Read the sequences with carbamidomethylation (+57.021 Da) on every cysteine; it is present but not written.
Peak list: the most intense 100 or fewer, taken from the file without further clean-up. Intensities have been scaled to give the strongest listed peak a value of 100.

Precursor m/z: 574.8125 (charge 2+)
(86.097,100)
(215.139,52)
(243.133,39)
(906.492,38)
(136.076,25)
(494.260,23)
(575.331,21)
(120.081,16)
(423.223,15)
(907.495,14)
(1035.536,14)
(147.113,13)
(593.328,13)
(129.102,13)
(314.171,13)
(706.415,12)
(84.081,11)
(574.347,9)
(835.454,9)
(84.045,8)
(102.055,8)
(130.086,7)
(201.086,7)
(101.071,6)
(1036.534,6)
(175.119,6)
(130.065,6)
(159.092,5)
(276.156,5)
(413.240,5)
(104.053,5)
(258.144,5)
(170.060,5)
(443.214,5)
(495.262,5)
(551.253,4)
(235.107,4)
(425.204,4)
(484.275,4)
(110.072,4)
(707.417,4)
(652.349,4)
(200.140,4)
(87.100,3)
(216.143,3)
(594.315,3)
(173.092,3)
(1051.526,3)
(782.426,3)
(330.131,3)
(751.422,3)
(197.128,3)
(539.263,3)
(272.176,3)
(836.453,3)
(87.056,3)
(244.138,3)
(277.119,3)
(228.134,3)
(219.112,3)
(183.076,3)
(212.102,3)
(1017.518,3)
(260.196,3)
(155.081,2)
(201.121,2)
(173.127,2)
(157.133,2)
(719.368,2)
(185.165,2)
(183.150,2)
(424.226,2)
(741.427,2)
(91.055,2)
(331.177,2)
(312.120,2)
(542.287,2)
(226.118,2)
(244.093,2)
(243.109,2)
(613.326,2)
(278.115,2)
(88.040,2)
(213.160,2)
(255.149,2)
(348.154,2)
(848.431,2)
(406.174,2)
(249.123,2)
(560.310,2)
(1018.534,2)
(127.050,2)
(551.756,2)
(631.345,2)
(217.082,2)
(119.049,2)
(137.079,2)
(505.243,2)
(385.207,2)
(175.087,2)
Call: IEAELVAFEK
Probability correct: 0.99
Error: -1.8 ppm | Matched intensity: 71% | Backbone bonds with an ion: 9 of 9 | Protein: GldN family protein (gldN, D8DU40) | Residues: 270-279 | Organism: Segatella baroniae | Observed mass: 1147.610 Da
Fragment matches:
147.113 y_1
276.156 y_2
423.223 y_3
494.260 y_4
593.328 y_5
706.415 y_6
835.454 y_7
906.492 y_8
1035.536 y_9
243.133 b_2
314.171 b_3
443.214 b_4
129.102 y_1-H2O
130.086 y_1-NH3
258.144 y_2-H2O
1017.518 y_9-H2O
425.204 b_4-H2O
215.139 a_2
173.092 internal-EA-CO
183.076 internal-EA-H2O
185.165 internal-LV-CO
201.086 internal-EA
213.160 internal-LV
219.112 internal-AF
249.123 internal-FE-CO
277.119 internal-FE
312.120 internal-EAE-H2O
330.131 internal-EAE
348.154 internal-AFE
413.240 internal-AELV
84.045 imm(E-H2O)
84.081 imm(K-NH3)
86.097 imm(L/I)
102.055 imm(E)
120.081 imm(F)
87.100 imm(L/I) iso1
216.143 a_2 iso1
244.138 b_2 iso1
424.226 y_3 iso1
495.262 y_4 iso1
707.417 y_6 iso1
836.453 y_7 iso1
907.495 y_8 iso1
1036.534 y_9 iso1

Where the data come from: Material from Segatella baroniae B14 was analysed. Prevotella bryantii B14 was grown anaerobically with or without monensin (ethanol vehicle control) and sampled over 72 h for label-free proteomics. The design compares monensin-treated and control cultures across time points, with triplicate cultures. Digestion was done with trypsin. Fragment spectra were generated by HCD and measured on Q Exactive HF.